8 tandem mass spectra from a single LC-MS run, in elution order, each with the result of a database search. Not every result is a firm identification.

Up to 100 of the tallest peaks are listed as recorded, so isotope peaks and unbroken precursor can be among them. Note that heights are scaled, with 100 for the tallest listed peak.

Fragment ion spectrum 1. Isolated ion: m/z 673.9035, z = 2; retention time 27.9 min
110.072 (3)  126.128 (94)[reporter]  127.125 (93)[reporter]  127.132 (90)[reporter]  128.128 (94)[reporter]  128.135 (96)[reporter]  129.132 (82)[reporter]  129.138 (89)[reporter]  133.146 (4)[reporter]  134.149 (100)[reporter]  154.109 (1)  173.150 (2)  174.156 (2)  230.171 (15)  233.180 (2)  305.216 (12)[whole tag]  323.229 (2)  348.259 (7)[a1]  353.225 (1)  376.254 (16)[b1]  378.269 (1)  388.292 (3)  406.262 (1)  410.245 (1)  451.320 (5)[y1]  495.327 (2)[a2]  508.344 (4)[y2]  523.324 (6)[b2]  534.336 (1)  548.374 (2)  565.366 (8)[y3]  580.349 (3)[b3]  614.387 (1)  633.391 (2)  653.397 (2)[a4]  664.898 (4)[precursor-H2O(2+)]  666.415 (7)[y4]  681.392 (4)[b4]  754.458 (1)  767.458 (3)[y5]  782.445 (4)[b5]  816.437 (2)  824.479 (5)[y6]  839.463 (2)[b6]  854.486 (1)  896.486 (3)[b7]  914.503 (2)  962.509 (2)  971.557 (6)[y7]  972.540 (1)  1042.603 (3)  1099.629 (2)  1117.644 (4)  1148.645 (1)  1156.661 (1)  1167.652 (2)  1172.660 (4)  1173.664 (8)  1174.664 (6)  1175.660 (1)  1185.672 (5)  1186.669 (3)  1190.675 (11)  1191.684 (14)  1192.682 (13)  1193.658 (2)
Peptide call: (+304.21)-AFGTTGGK(+304.21)
Reliability: confident, 99%
Modifications: a TMTpro tag on the N-terminus and a TMTpro tag on K8; Monoisotopic mass: 1345.7851 Da; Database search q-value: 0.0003

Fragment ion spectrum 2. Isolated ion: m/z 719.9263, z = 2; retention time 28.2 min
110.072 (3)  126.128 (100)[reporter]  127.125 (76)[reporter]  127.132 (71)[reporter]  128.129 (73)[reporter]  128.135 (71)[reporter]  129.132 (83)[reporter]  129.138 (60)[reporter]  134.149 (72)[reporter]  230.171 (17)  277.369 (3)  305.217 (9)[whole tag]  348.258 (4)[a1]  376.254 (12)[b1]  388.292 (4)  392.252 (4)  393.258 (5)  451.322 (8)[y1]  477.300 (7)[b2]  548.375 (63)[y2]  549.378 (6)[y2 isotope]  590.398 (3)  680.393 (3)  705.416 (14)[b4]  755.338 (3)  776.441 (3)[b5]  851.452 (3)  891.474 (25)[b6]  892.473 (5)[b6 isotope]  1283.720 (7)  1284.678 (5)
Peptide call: (+304.21)-ATLDADPK(+304.21)
Reliability: confident, 99%
Modifications: a TMTpro tag on the N-terminus and a TMTpro tag on K8; Monoisotopic mass: 1437.8324 Da; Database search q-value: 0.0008; Organism: Mus musculus

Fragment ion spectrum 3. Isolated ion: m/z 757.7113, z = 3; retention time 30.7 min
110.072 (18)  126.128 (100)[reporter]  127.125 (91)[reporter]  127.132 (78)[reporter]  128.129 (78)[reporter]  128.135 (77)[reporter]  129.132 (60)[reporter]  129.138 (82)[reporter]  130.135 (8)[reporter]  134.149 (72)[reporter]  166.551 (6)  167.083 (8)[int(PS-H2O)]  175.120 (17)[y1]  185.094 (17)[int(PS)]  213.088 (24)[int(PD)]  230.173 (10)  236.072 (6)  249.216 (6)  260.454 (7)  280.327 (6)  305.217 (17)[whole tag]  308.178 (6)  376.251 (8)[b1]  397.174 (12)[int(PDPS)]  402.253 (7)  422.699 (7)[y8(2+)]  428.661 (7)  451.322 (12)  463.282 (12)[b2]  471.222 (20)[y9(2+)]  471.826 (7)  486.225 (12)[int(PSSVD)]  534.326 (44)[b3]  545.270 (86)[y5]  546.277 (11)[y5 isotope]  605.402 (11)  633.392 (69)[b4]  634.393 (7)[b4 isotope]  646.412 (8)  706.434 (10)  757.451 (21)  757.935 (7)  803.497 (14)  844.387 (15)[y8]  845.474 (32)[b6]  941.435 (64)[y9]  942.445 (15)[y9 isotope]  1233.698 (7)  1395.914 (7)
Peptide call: (+304.21)-ASAVPDPSSVDPPSDPSADR
Reliability: fairly confident, 90%
Modifications: a TMTpro tag on the N-terminus; Monoisotopic mass: 2270.0987 Da; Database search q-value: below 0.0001; Organism: Mus musculus

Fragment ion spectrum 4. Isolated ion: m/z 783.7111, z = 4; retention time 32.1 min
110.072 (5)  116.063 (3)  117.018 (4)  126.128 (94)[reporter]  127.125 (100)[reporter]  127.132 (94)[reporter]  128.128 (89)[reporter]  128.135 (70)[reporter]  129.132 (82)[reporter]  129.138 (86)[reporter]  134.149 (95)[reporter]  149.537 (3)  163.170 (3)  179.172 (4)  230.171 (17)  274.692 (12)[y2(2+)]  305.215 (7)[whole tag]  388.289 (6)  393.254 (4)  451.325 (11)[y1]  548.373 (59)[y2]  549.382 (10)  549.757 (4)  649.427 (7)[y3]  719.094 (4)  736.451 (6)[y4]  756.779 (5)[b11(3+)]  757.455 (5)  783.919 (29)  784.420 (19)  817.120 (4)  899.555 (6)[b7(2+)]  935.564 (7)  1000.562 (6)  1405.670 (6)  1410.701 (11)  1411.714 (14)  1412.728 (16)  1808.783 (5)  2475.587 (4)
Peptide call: (+304.21)-K(+304.21)EQLK(+304.21)EELNENQSTPK(+304.21)
Reliability: fairly confident, 90%
Modifications: a TMTpro tag on the N-terminus, a TMTpro tag on K1, a TMTpro tag on K5 and a TMTpro tag on K16; Monoisotopic mass: 3130.7980 Da; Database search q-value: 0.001; Organism: Mus musculus

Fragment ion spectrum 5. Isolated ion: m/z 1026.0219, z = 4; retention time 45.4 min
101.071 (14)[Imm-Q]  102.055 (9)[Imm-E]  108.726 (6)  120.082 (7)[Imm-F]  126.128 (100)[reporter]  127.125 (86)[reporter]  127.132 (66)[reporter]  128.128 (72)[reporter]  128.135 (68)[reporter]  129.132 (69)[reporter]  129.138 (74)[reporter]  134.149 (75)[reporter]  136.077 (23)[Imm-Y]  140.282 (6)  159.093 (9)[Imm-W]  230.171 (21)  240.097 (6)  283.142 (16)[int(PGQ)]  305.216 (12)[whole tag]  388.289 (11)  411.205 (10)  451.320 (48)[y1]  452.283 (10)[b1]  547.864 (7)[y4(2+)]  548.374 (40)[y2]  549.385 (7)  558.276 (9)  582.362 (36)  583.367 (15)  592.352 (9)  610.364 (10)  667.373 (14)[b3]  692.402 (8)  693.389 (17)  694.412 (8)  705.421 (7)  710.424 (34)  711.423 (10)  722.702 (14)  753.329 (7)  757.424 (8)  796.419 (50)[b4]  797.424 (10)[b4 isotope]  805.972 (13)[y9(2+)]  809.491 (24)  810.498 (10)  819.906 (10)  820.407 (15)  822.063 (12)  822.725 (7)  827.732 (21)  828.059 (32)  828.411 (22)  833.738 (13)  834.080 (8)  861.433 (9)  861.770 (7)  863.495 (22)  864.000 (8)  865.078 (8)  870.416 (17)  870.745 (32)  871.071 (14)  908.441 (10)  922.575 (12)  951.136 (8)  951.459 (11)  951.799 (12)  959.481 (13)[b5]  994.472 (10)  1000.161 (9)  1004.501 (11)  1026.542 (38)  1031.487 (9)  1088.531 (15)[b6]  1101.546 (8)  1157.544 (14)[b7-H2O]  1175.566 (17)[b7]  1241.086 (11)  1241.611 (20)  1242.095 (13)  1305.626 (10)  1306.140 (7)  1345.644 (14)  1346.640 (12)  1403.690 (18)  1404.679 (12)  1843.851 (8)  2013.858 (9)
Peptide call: (+304.21)-FSQEYESIDPGQQFTWENSNSEVNK(+304.21)PK(+304.21)
Reliability: fairly confident, 90%
Modifications: a TMTpro tag on the N-terminus, a TMTpro tag on K25 and a TMTpro tag on K27; Monoisotopic mass: 4100.0585 Da; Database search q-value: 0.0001; Organism: Mus musculus

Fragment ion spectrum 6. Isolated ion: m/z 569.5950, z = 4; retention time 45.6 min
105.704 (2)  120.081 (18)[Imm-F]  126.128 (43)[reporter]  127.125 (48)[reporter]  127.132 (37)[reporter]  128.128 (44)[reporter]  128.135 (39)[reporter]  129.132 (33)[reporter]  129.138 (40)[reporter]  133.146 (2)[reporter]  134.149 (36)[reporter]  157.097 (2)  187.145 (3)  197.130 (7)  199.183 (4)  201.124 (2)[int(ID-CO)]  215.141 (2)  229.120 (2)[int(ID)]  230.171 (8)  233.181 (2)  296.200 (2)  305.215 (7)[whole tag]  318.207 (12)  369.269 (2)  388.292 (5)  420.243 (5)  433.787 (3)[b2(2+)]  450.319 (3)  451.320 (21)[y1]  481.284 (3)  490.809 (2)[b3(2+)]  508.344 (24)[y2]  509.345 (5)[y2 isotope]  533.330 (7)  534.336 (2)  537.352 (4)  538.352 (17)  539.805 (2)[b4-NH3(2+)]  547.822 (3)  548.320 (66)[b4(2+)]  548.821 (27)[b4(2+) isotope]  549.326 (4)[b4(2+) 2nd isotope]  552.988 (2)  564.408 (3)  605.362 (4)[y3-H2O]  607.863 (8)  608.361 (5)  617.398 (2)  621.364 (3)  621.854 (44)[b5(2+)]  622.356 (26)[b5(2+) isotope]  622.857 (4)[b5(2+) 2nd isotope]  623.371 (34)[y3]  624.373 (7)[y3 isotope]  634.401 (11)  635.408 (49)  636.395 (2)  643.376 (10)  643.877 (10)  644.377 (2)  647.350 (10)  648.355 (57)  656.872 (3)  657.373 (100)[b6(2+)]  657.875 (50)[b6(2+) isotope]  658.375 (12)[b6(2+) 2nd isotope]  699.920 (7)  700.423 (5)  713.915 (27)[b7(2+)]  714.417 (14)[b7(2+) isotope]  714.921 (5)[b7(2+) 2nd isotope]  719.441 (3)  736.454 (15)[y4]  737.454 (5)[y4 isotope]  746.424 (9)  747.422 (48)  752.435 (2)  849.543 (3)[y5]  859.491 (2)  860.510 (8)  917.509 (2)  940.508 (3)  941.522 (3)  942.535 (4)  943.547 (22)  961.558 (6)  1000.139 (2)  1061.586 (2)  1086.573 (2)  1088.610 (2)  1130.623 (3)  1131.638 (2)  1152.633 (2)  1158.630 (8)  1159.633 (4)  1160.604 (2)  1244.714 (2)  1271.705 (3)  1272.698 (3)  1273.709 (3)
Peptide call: (+304.21)-K(+304.21)ENDFALIIDGK(+304.21)
Reliability: confident, 99%
Modifications: a TMTpro tag on the N-terminus, a TMTpro tag on K1 and a TMTpro tag on K12; Monoisotopic mass: 2274.3405 Da; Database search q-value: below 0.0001; Organism: Mus musculus
Further peaks fit a co-eluting peptide: (+304.21)-DLDVITIPSK(+304.21), 3+, precursor 570.35. Ions: b2 533.330, y2 538.352, y3 635.408, b3 648.355, b4 747.422, b5 860.510, b6 961.558

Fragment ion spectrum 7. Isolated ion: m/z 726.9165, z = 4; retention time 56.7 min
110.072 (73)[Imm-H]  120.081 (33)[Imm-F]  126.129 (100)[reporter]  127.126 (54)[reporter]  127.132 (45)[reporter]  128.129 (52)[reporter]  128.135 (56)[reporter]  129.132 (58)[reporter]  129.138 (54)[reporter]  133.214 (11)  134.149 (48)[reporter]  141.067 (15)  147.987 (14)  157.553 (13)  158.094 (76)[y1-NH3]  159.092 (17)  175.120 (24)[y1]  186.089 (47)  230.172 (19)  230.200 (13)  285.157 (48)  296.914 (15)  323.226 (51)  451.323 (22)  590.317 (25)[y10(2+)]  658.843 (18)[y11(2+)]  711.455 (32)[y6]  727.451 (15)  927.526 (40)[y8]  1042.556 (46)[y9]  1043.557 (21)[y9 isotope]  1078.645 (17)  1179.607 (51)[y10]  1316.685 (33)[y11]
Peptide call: (+304.21)-NAVLFEAISLIIHHDSEPNLLVR
Reliability: fairly confident, 90%
Modifications: a TMTpro tag on the N-terminus; Monoisotopic mass: 2903.6194 Da; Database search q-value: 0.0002; Organism: Mus musculus

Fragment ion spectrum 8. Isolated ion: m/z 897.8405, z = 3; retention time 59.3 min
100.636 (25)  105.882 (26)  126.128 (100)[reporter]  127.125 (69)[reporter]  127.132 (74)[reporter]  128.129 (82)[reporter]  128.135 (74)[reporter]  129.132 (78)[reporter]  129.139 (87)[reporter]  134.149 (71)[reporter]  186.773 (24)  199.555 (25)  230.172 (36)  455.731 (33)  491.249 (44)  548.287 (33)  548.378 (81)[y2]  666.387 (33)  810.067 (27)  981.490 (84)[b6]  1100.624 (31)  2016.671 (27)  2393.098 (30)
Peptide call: (+304.21)-VTAEM(+15.99)EGK(+304.21)YIIHM(+15.99)PK(+304.21)
Reliability: tentative, 60%

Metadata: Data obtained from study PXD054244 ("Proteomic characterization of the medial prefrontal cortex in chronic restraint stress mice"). Derived from Mus musculus. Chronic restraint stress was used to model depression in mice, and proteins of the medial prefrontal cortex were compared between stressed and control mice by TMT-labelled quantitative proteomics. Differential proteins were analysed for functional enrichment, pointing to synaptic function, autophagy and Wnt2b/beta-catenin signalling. Medial prefrontal cortex lysed in SDS buffer with protease inhibitors, reduced with DTT, alkylated with iodoacetamide, acetone precipitated, digested, TMT labelled; LC-MS/MS on Orbitrap Fusion Lumos. Sample details: material: medial prefrontal cortex. Digestion: trypsin. Instrument | Orbitrap Fusion Lumos.